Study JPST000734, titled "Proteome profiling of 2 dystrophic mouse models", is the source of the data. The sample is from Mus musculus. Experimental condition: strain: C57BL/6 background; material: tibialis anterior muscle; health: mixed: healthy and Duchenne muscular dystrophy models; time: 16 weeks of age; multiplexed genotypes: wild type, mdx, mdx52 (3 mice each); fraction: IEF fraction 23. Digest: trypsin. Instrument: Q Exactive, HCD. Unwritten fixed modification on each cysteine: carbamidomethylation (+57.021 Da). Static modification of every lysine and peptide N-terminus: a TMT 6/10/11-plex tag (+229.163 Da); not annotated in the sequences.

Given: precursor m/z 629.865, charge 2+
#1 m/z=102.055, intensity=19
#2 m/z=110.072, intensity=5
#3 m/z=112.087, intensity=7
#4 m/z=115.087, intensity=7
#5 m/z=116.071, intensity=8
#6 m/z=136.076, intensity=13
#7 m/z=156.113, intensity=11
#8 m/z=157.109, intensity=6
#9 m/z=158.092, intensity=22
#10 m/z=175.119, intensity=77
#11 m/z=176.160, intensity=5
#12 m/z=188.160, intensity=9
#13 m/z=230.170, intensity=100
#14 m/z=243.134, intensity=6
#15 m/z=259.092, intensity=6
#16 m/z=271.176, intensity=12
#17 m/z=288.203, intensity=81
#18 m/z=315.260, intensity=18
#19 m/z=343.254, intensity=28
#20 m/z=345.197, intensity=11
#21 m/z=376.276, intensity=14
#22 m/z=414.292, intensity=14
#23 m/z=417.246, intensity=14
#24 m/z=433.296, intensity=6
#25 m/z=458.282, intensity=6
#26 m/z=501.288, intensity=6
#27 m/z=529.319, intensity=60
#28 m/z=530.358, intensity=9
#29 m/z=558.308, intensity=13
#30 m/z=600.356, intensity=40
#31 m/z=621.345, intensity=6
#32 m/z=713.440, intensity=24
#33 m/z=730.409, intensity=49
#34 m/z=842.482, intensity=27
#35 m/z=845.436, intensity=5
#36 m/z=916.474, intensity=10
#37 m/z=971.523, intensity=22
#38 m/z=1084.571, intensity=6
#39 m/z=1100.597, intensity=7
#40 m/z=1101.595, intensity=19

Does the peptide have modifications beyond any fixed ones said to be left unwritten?
Yes, report deamidation on Q6.

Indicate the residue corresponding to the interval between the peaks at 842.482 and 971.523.
A gap of 129.041 fits glutamate (E), residue mass 129.043.

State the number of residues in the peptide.
Peptide length = 9 residues.

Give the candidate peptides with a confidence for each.
LADALQ(deam)ELR - 99%

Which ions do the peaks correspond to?
cleaved tag (230.170), y2 (288.203), y1 (175.119), b3 (529.319), y6 (730.409), b4 (600.356), b1 (343.254), b6 (842.482), b5 (713.440), y1-NH3 (158.092), b7 (971.523), immonium E (102.055), a1 (315.260), b2 (414.292), y3 (417.246), y2-NH3 (271.176), y8 (916.474), immonium R-NH3 (112.087), precursor-NH3++ (621.345), internal LQ(deam) (243.134), internal Q(deam)E (259.092), y1-H2O (157.109), y7 (845.436)

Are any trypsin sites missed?
Missed cleavages: none.

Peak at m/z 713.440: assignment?
Ion b5 is the peak at m/z 713.440: the first 5 residues (LADAL), charge 1+.